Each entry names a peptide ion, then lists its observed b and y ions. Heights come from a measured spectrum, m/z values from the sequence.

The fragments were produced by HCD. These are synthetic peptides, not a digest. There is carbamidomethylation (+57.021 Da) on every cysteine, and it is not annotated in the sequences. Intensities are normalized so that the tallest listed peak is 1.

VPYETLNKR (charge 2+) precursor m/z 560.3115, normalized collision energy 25
175.119 0.031 = y1
197.128 0.071 = b2
303.214 0.004 = y2
360.192 0.020 = b3
380.719 0.004 = y6^2
417.257 0.016 = y3
462.251 0.114 = y7^2
489.234 0.023 = b4
510.777 1.000 = y8^2
530.341 0.020 = y4
590.282 0.007 = b5
631.389 0.058 = y5
703.366 0.004 = b6
760.431 0.066 = y6
817.409 0.004 = b7
923.495 0.143 = y7
945.504 0.014 = b8
1020.547 0.036 = y8

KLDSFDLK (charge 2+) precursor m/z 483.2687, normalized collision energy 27
147.113 0.222 = y1
242.186 0.133 = b2
260.197 1.000 = y2
353.674 0.003 = b6^2
357.213 0.064 = b3
375.224 0.028 = y3
419.221 0.001 = y7^2
444.245 0.010 = b4
522.292 0.016 = y4
591.314 0.020 = b5
609.324 0.091 = y5
706.341 0.496 = b6
724.351 0.289 = y6
819.425 0.060 = b7
837.435 0.295 = y7

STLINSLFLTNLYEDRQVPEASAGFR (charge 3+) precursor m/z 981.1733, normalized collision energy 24
175.119 0.087 = y1
189.087 0.056 = b2
302.171 0.303 = b3
415.255 0.224 = b4
529.298 0.085 = b5
608.315 0.045 = y6
609.323 0.085 = y11^2
616.330 0.088 = b6
666.836 0.032 = y12^2
729.414 0.064 = b7
731.358 0.070 = y13^2
812.889 0.123 = y14^2
834.410 0.209 = y8
869.431 0.113 = y15^2
926.453 0.129 = y16^2
976.977 0.400 = y17^2
1033.519 0.492 = y18^2
1107.053 1.000 = y19^2
1163.595 0.385 = y20^2
1207.111 0.644 = y21^2
1264.132 0.990 = y22^2
1320.674 0.216 = y23^2

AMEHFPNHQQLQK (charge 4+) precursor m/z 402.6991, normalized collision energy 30
147.113 1.000 = y1
203.085 0.090 = b2
275.171 0.277 = y2
388.255 0.249 = y3
391.219 0.257 = y6^2
414.179 0.371 = b7^2
426.223 0.417 = y10^3
445.208 0.330 = b11^3
469.186 0.093 = b4
496.767 0.712 = y8^2
512.917 0.177 = y12^3
516.314 0.226 = y4
570.301 0.474 = y9^2
638.831 0.097 = y10^2
644.373 0.282 = y5
781.432 0.248 = y6
992.527 0.334 = y8

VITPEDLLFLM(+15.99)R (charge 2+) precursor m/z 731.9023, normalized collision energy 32
175.119 0.081 = y1
213.160 1.000 = b2
314.207 0.256 = b3
322.154 0.081 = y2
435.238 0.171 = y3
540.303 0.062 = b5
575.302 0.761 = y9^2
582.307 0.460 = y4
625.826 0.269 = y10^2
655.330 0.010 = b6
695.391 0.351 = y5
768.414 0.009 = b7
808.475 0.180 = y6
923.502 0.320 = y7
1052.544 0.243 = y8
1149.597 0.668 = y9
1250.645 0.260 = y10
1363.729 0.009 = y11

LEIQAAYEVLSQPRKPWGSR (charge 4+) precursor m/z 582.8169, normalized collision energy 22
175.119 0.051 = y1
243.134 0.517 = b2
356.218 0.057 = b3
484.277 0.042 = b4
556.310 0.097 = y9^2
568.306 0.185 = y14^3
591.985 0.209 = y15^3
599.826 0.122 = y10^2
615.664 0.424 = y16^3
626.351 0.130 = b6
656.368 0.135 = y11^2
658.350 0.377 = y17^3
696.045 1.000 = y18^3
705.902 0.095 = y12^2
739.059 0.086 = y19^3
770.423 0.089 = y13^2
851.955 0.094 = y14^2
922.992 0.131 = y16^2

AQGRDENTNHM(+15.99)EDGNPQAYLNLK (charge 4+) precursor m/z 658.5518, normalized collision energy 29
147.113 0.101 = y1
244.166 0.026 = y4^2
260.197 0.054 = y2
374.240 0.072 = y3
473.771 0.673 = y8^2
487.324 0.086 = y4
562.247 0.034 = b10^2
594.908 0.095 = b16^3
635.765 0.042 = b11^2
700.286 0.038 = b12^2
721.424 0.530 = y6
757.800 0.130 = b13^2
771.338 0.028 = b7
786.311 0.142 = b14^2
843.332 1.000 = b15^2
849.483 0.109 = y7
946.536 0.075 = y8
986.429 0.044 = b9
1123.488 0.027 = b10